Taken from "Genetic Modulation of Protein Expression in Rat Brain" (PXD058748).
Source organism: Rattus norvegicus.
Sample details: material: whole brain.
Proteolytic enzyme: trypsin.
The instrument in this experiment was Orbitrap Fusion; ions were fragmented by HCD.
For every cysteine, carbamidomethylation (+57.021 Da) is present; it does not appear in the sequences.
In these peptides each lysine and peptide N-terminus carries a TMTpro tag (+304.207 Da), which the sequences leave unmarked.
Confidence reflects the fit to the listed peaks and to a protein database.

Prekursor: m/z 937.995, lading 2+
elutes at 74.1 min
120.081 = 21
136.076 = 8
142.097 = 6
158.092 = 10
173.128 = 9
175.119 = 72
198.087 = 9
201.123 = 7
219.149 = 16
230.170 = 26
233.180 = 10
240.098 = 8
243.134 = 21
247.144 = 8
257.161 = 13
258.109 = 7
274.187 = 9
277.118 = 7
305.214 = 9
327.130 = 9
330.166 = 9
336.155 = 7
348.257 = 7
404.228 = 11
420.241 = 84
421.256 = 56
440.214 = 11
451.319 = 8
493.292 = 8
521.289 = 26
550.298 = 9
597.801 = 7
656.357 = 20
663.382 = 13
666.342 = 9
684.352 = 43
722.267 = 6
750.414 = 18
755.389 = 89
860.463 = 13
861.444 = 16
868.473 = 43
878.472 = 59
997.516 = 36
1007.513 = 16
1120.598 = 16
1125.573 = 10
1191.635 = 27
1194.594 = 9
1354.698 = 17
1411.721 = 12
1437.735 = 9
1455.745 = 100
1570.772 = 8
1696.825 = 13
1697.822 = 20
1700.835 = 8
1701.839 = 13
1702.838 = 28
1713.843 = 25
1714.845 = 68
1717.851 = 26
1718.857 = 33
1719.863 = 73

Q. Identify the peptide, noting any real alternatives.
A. DTYALEQSLEFVR (confidence 0.99)

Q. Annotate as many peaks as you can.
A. immonium F (120.081) | immonium Y (136.076) | y1-17 (158.092) | int SL-28 (173.128) | y1 (175.119) | int SL (201.123) | int FV-28 (219.149) | int EQ-18 (240.098) | int LE (243.134) | int FV (247.144) | y2-17 (257.161) | int EQ (258.109) | y2 (274.187) | int EF (277.118) | cleaved tag (305.214) | int SLE (330.166) | int TYA (336.155) | y3-17 (404.228) | b1 (420.241) | y3 (421.256) | a2 (493.292) | b2 (521.289) | y4 (550.298) | a3 (656.357) | y5 (663.382) | b3-18 (666.342) | b3 (684.352) | y6 (750.414) | b4 (755.389) | y7-18 (860.463) | y7-17 (861.444) | b5 (868.473) | y7 (878.472) | b6 (997.516) | y8 (1007.513) | y9 (1120.598) | b7 (1125.573) | y10 (1191.635) | b8-18 (1194.594) | y11 (1354.698) | y12 (1455.745)

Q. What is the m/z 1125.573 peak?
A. That's b7 at m/z 1125.573, in other words the first 7 residues (DTYALEQ), charge 1+.

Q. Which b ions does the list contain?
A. b1, b2, b3, b4, b5, b6 and b7.

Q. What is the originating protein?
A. Metabotropic glutamate receptor 3 (Grm3, P31422), residues 102 to 114.

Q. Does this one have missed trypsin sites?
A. No missed sites.